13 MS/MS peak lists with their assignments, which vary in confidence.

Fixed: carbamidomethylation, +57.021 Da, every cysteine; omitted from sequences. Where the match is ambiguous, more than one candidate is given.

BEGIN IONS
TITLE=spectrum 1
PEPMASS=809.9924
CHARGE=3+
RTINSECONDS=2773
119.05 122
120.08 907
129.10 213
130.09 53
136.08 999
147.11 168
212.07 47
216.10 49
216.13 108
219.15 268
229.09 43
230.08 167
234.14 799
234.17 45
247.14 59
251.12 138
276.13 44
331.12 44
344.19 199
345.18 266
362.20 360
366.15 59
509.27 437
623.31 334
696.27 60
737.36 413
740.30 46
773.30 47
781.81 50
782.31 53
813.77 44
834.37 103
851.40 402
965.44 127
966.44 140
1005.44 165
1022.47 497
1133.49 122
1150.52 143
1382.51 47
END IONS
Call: N[Deamidated]TCSMFVYGGCQGNNNNFQSK (0.55); alternatively NTCSMFVYGGCQGNNNNFQSK as its M+1 isotope (0.30)
Either deamidation, or the instrument picked a heavier isotope.
Protein match: Eppin (EPPIN, O95925) | Location: 100-120
Assigned peaks, taking the likeliest candidate:
y1 147.11
y2 234.14
y3 362.20
y4 509.27
y5 623.31
y6 737.36
y7 851.40
y8 965.44
y9 1022.47
y10 1150.52
y1-H2O 129.10
y1-NH3 130.09
y2-H2O 216.13
y3-H2O 344.19
y3-NH3 345.18
y7-NH3 834.37
y9-NH3 1005.44
y10-NH3 1133.49
internal QS 216.10
internal FV-CO 219.15
internal NN 229.09
internal FV 247.14
internal FQ 276.13
internal SMF 366.15
imm F 120.08
imm Y 136.08
y8 M+1 966.44

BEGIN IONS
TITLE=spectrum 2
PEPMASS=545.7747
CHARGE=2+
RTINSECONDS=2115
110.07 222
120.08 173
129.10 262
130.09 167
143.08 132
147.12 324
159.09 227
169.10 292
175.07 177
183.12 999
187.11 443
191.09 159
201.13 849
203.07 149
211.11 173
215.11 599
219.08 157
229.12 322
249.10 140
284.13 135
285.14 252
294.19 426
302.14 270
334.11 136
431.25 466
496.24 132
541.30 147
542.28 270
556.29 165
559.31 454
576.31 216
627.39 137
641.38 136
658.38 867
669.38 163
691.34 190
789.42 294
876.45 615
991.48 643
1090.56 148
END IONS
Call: VDSMVQHFK (0.99)
Precursor mass error: +6.5 ppm | Bonds covered: 8 of 8 | Protein match: Protein argonaute-3 (AGO3, Q9H9G7) | Location: 67-75
Assigned peaks:
y1 147.12
y2 294.19
y3 431.25
y4 559.31
y5 658.38
y6 789.42
y7 876.45
y8 991.48
y8++ 496.24
b2 215.11
b3 302.14
y1-H2O 129.10
y1-NH3 130.09
y4-H2O 541.30
y4-NH3 542.28
b3-H2O 284.13
a2 187.11
precursor 1090.56
internal DS-CO 175.07
internal SM-CO 191.09
internal DS 203.07
internal SM 219.08
internal HF 285.14
internal DSM 334.11
imm H 110.07
imm F 120.08

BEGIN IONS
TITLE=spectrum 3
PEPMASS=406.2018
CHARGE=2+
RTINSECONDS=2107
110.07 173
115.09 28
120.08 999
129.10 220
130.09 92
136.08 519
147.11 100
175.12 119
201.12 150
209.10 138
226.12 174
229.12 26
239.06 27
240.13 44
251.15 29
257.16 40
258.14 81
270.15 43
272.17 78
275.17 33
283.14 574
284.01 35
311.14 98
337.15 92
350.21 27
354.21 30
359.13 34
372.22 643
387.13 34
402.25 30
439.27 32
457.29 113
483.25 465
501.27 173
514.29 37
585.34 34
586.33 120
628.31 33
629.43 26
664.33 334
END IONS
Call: FYEPQK (0.99)
Precursor mass error: -2.7 ppm | Bonds covered: 5 of 5
Assigned peaks:
y1 147.11
y2 275.17
y3 372.22
y4 501.27
y5 664.33
b2 311.14
y1-H2O 129.10
y1-NH3 130.09
y2-H2O 257.16
y2-NH3 258.14
y3-H2O 354.21
y4-H2O 483.25
a2 283.14
internal PQ 226.12
imm F 120.08
imm Y 136.08

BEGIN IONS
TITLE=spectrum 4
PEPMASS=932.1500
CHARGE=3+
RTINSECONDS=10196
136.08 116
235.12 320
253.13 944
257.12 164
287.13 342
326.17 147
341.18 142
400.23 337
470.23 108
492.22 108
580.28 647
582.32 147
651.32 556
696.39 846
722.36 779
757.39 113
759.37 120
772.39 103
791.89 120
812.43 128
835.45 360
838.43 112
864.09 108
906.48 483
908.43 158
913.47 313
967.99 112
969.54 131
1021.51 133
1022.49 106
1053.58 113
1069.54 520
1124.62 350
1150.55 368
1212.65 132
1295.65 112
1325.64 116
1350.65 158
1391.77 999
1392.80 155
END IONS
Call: TNALTVQQLTAAQQQQYALAAAQQPH as its M+1 isotope (0.90)
Bonds covered: 11 of 25 | Protein match: Pumilio homolog 2 (PUM2, Q8TB72) | Location: 268-293
Assigned peaks:
y2 253.13
y5 580.28
y6 651.32
y7 722.36
y8 835.45
y9 906.48
y10 1069.54
y12 1325.64
b3 287.13
b9 969.54
b12 1212.65
y2-H2O 235.12
y4-NH3 492.22
b6-H2O 582.32
internal QQ 257.12
imm Y 136.08

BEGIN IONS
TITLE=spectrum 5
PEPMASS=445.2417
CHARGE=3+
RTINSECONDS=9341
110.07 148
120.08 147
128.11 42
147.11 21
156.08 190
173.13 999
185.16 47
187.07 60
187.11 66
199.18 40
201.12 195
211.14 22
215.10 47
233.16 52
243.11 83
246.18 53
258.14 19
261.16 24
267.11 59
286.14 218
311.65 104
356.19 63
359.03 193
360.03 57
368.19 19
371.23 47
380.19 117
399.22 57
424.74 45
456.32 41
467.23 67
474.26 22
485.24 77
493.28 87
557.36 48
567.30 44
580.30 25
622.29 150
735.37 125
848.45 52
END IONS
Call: SLADVIIHEISH (0.99)
Precursor mass error: -0.4 ppm | Bonds covered: 9 of 11 | Protein match: Aminopeptidase B (RNPEP, Q9H4A4) | Location: 318-329
Assigned peaks:
y1 156.08
y2 243.11
y3 356.19
y4 485.24
y5 622.29
y5++ 311.65
y6 735.37
y6++ 368.19
y7 848.45
y7++ 424.74
y8++ 474.26
y10++ 567.30
b2 201.12
y4-H2O 467.23
a2 173.13
internal AD 187.07
internal DV-CO 187.11
internal DV 215.10
internal HE 267.11
internal ADV 286.14
internal IHE 380.19
internal LADV 399.22
internal IIHE 493.28
imm H 110.07

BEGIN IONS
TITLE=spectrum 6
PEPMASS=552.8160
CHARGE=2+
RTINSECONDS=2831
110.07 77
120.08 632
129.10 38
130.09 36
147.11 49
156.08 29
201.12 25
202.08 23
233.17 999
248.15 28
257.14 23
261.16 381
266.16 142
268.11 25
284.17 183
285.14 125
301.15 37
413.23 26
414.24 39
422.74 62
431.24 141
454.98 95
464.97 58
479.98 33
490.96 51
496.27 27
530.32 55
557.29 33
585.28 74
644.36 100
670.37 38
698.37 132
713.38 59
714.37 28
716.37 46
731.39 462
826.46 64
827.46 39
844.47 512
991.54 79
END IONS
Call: LFLSNVFHK (0.99)
Precursor mass error: +4.2 ppm | Bonds covered: 8 of 8 | Protein match: Serpin B10 (SERPINB10, P48595) | Location: 331-339
Assigned peaks:
y1 147.11
y2 284.17
y3 431.24
y4 530.32
y5 644.36
y6 731.39
y7 844.47
y7++ 422.74
y8 991.54
y8++ 496.27
b2 261.16
y1-H2O 129.10
y1-NH3 130.09
y2-H2O 266.16
y3-H2O 413.23
y6-H2O 713.38
y6-NH3 714.37
y7-H2O 826.46
a2 233.17
internal LS 201.12
internal SN 202.08
internal FH-CO 257.14
internal FH 285.14
internal SNV 301.15
internal LSNV 414.24
imm H 110.07
imm F 120.08

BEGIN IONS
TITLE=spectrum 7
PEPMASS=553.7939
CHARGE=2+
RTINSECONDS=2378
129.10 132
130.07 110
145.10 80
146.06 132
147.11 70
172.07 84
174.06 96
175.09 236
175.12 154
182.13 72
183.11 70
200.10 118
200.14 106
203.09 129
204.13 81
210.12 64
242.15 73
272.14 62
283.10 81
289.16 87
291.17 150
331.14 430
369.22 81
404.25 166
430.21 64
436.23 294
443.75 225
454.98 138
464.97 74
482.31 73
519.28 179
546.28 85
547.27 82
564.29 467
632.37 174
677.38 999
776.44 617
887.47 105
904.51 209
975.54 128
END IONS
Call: MAQVLQFNR (0.99)
Precursor mass error: +2.7 ppm | Bonds covered: 8 of 8 | Protein match: Serpin B10 (SERPINB10, P48595) | Location: 54-62
Assigned peaks:
y1 175.12
y2 289.16
y3 436.23
y4 564.29
y5 677.38
y6 776.44
y7 904.51
y8 975.54
b2 203.09
b3 331.14
b4 430.21
y2-NH3 272.14
y4-H2O 546.28
y7-NH3 887.47
a2 175.09
internal AQ 200.10
internal LQ 242.15

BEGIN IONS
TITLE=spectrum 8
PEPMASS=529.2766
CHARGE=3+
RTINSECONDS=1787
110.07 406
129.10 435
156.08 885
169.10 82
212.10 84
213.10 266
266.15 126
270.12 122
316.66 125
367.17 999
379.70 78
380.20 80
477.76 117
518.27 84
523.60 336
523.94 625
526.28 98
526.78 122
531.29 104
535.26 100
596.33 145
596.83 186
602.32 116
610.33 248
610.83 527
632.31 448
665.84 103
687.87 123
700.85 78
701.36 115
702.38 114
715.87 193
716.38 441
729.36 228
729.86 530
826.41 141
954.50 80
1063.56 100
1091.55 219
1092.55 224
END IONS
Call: KGAGNSSRPVPPAPGGH (0.99)
Precursor mass error: -2.6 ppm | Bonds covered: 9 of 16 | Protein match: Transmembrane protein 108 (TMEM108, Q6UXF1) | Location: 174-190
Assigned peaks:
y1 156.08
y2 213.10
y3 270.12
y4 367.17
y6 535.26
y7 632.31
y7++ 316.66
y15++ 700.85
y16++ 729.36
b8++ 379.70
b10 954.50
b10++ 477.76
b11++ 526.28
b13++ 610.33
b16++ 715.87
b2-NH3 169.10
precursor-NH3+++ 523.60
internal PGG 212.10
internal PPA 266.15
imm H 110.07
precursor-NH3+++ M+1 523.94
b11++ M+1 526.78

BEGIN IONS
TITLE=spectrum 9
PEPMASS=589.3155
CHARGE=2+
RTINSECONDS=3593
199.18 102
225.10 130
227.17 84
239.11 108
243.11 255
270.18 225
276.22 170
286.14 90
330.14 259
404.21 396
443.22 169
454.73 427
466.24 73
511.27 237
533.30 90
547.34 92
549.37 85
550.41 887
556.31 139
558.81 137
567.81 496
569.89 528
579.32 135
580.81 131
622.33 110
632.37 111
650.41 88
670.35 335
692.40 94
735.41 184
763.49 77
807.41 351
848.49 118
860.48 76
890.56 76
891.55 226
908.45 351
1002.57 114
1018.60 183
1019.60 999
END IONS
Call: [Carbamyl]-LLTHNLLSSH (0.99)
Precursor mass error: -7.4 ppm | Bonds covered: 8 of 9 | Protein match: Multifunctional methyltransferase subunit TRM112-like protein (TRMT112, Q9UI30) | Location: 3-12
Assigned peaks:
y2 243.11
y3 330.14
y4 443.22
y5 556.31
y6 670.35
y7 807.41
y7++ 404.21
y8 908.45
y8++ 454.73
y9++ 511.27
b2 270.18
b5 622.33
b6 735.41
b7 848.49
y2-H2O 225.10
precursor-NH3++ 580.81
internal LL-CO 199.18
internal LL 227.17
internal TH 239.11
internal LTHN 466.24

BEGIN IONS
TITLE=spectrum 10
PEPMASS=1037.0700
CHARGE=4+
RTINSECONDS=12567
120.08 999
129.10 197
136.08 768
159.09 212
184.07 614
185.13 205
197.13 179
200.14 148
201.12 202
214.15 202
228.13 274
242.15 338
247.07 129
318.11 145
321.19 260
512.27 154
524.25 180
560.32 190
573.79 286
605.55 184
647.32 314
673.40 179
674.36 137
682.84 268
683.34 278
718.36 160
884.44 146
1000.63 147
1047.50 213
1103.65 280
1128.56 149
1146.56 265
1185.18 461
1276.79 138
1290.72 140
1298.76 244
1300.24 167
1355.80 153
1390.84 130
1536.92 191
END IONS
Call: QLSLSPEEYVFAALNLYTDIINIFLYILTIIGRAKE as its M+1 isotope (0.70); alternatively QLSLSPEEYVFAALN[Deamidated]LYTDIINIFLYILTIIGRAKE (0.15)
Either deamidation, or the instrument picked a heavier isotope.
Protein match: Protein lifeguard 1 (GRINA, Q7Z429) | Location: 336-371
Assigned peaks, taking the likeliest candidate:
y5 560.32
y6 673.40
y13 1536.92
y19++ 1103.65
y20++ 1185.18
y22++ 1298.76
b2 242.15
b8 884.44
b9 1047.50
b10 1146.56
b5-NH3 512.27
b10-H2O 1128.56
a2 214.15
internal AL 185.13
internal AK 200.14
internal LS 201.12
internal LN 228.13
imm F 120.08
imm Y 136.08

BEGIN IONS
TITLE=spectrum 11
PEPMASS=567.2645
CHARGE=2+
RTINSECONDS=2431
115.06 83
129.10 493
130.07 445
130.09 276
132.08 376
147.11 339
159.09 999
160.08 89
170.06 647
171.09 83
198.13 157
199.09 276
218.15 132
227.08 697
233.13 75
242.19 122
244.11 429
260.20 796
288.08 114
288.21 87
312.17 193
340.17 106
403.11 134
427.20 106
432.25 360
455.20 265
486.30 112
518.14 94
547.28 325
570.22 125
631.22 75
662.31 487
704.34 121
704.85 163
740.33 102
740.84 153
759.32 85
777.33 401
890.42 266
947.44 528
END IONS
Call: WGLDDDGDLK (0.99)
Precursor mass error: +9.5 ppm | Bonds covered: 8 of 9 | Protein match: SUN domain-containing protein 1 (SUN1, O94901) | Location: 150-159
Assigned peaks:
y1 147.11
y2 260.20
y4 432.25
y5 547.28
y6 662.31
y7 777.33
y8 890.42
y9 947.44
b2 244.11
y1-H2O 129.10
y1-NH3 130.09
y2-H2O 242.19
y7-H2O 759.32
internal DDG 288.08
internal DDDG 403.11
imm W 159.09

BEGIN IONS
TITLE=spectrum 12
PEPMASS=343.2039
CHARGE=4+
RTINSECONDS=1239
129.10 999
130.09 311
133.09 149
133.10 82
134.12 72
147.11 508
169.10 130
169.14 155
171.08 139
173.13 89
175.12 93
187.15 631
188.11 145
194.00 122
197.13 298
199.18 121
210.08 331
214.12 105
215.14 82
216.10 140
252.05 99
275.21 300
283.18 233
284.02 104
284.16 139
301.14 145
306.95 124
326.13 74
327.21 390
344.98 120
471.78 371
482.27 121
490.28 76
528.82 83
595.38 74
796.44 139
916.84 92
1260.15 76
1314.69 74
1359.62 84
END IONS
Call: [Acetyl]-RKTKKHHQHK (0.60)
Assigned peaks:
y1 147.11
y7++ 471.78
y1-H2O 129.10
y1-NH3 130.09

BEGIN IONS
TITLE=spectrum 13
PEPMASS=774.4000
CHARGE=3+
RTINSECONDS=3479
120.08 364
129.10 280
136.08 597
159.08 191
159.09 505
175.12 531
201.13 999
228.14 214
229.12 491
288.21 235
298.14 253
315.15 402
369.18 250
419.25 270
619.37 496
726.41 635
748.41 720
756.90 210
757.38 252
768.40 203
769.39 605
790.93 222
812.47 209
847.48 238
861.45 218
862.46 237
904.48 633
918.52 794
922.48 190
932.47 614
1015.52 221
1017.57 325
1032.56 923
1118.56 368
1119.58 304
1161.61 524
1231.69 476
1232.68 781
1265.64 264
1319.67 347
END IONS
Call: [Acetyl]-FETLIKDLSAENGLESLMLR (0.90)
Precursor mass error: -8.7 ppm | Bonds covered: 9 of 19 | Protein match: Carboxypeptidase D (CPD, O75976) | Location: 902-921
Assigned peaks:
y1 175.12
y2 288.21
y3 419.25
y5 619.37
y6 748.41
y8 918.52
y9 1032.56
y10 1161.61
y12 1319.67
y9-NH3 1015.52
imm F 120.08

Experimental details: Derived from Homo sapiens. The spectra were recorded with HCD fragmentation.